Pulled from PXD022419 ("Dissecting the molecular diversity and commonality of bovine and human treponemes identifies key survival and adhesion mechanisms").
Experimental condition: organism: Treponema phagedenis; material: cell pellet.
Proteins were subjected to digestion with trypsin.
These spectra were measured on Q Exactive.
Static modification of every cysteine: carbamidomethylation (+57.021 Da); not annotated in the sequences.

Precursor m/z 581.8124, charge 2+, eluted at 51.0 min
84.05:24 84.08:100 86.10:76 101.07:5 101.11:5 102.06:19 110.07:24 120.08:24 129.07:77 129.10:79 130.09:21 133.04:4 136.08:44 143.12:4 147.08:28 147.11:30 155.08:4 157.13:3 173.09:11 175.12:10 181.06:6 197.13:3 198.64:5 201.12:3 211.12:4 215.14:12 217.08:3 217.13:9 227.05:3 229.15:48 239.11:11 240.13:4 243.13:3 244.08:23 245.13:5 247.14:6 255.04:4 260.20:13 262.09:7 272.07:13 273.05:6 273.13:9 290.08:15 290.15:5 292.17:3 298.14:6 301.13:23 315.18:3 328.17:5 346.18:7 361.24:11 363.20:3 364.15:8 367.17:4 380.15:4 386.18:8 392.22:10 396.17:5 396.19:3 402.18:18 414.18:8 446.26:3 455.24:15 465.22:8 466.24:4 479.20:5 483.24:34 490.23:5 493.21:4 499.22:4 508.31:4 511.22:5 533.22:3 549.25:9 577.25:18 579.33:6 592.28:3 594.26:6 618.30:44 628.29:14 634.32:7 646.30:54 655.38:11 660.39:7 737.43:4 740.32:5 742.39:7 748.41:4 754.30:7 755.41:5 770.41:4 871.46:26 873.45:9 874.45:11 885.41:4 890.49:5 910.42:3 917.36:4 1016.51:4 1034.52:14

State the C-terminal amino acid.
K, lysine.

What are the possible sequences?
KYTDFFTLK (99%)

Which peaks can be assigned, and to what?
- imm K-NH3, 84.08
- imm L/I, 86.10
- a_1, 101.11
- imm F, 120.08
- y_1-H2O, 129.10
- y_1-NH3, 130.09
- imm Y, 136.08
- y_1, 147.11
- y_2, 260.20
- b_2, 292.17
- y_3, 361.24
- int(TDF), 364.15
- int(YTD), 380.15
- int(FFT), 396.19
- b_4-H2O, 490.23
- y_4, 508.31
- int(TDFF), 511.22
- y_5, 655.38
- y_6, 770.41
- y_7, 871.46
- b_7-H2O, 885.41
- b_8, 1016.51
- y_8, 1034.52

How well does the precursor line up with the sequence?
Against the calculated m/z of 581.8108, the error is +2.8 ppm.

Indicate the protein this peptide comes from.
Tetratricopeptide repeat protein (FUT82_03820, A0AAE6M6Y5, Treponema phagedenis), residues 426 to 434; number of other genes with the same peptide: 1.

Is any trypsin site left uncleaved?
n = 1; after K1.

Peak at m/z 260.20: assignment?
The ion observed at m/z 260.20 is y_2. It represents the last 2 residues (LK), charge 1+.